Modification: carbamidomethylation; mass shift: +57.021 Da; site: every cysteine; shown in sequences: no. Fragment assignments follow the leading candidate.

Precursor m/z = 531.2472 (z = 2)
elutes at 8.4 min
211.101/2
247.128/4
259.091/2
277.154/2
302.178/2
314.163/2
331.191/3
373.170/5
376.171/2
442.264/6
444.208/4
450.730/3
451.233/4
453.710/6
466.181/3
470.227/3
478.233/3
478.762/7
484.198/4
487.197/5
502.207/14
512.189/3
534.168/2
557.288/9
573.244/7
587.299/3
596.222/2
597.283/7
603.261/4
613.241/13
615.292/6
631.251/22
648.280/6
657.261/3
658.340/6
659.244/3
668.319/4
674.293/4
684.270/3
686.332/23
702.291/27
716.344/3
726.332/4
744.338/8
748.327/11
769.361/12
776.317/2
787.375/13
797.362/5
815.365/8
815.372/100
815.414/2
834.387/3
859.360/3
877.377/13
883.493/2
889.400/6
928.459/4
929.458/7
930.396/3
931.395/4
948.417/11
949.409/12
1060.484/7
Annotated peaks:
y2 +ID	247.13
y3 +E	376.17
y6 +KDE	748.33
y7 +E	877.38
y8 +A	948.42
b4	442.26
b5 +D	557.29
b6 +E	686.33
b7 +E	815.37
b8 +I	928.46
y4-H2O	487.20
y7-H2O	859.36
y8-H2O	930.40
y8-NH3	931.40
b6-H2O	668.32
b7-H2O	797.36
a6	658.34
a7	787.38
internal EE	259.09
internal EKD	373.17
internal AEKD	444.21
Assignment: IAEKDEEID [tentative]; else IAEKDEELD [tentative]
These differ only by I and L, which have the same mass.

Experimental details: Proteins were proteolysed with trypsin.